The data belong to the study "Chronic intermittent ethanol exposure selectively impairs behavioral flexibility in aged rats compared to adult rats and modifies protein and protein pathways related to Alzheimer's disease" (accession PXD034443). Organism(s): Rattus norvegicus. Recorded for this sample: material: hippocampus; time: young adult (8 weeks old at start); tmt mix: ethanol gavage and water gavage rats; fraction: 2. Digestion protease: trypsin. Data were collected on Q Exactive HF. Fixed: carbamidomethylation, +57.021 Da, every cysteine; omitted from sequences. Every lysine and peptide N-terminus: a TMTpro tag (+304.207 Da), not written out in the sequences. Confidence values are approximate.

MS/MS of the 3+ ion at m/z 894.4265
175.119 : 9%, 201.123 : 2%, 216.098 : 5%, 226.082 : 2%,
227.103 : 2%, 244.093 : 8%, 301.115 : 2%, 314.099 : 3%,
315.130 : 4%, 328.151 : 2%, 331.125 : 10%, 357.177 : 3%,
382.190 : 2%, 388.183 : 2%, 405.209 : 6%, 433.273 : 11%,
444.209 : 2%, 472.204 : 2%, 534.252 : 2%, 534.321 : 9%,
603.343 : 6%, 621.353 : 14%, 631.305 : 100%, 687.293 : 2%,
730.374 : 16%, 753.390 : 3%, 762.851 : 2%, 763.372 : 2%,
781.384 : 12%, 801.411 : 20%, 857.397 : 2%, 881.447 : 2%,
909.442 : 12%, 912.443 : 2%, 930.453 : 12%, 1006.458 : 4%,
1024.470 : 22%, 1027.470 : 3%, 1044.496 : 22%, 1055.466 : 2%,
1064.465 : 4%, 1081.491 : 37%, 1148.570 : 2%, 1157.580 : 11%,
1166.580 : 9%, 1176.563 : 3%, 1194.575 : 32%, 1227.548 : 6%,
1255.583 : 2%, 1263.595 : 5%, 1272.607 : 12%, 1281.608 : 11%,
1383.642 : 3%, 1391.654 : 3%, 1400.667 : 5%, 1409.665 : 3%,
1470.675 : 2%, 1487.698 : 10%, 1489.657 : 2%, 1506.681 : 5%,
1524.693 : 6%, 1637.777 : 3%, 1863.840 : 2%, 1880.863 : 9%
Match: QTSCQDGLSQDLNEAVPETER - near certain, 99%
Formula: C102[13C]7H178N30[15N]2O44S; Share of listed intensity explained: 96%; Bonds covered: 19 of 20; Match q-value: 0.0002; Taxon: Rattus norvegicus; Observed mass: 2680.258 Da
Assigned peaks: [(631.31, "y5+"), (1081.49, "b7+"), (1194.58, "b8+"), (1044.50, "y9+"), (1024.47, "b6+"), (801.41, "y7+"), (730.37, "y6+"), (621.35, "b3+"), (781.38, "b4+"), (909.44, "b5+"), (1272.61, "y11+"), (930.45, "y8+"), (433.27, "b1+"), (1157.58, "y10+"), (1281.61, "b9+"), (1487.70, "y13+"), (331.13, "internal-SQD"), (1880.86, "b14+"), (1166.58, "a8+"), (534.32, "b2+"), (175.12, "y1+"), (244.09, "internal-QD"), (405.21, "y3+"), (1524.69, "b11+"), (603.34, "b3-H2O+"), (1263.60, "b9-H2O+"), (1506.68, "b11-H2O+"), (216.10, "internal-SQ"), (1400.67, "y12+"), (1064.47, "b7-NH3+"), (1006.46, "b6-H2O+"), (315.13, "internal-NEA"), (1409.67, "b10+"), (1391.65, "b10-H2O+"), (1637.78, "b12+"), (1383.64, "y12-NH3+"), (1176.56, "b8-H2O+"), (753.39, "a4+"), (357.18, "y6-NH3++"), (1027.47, "y9-NH3+"), (912.44, "y8-H2O+"), (1863.84, "b14-NH3+"), (763.37, "b4-H2O+"), (1470.68, "y13-NH3+"), (881.45, "a5+"), (1255.58, "y11-NH3+"), (472.20, "internal-DLNE"), (301.12, "internal-QDG"), (444.21, "internal-LSQD"), (227.10, "internal-PE"), (534.25, "y4+"), (328.15, "internal-PET"), (201.12, "internal-LS"), (388.18, "y3-NH3+")]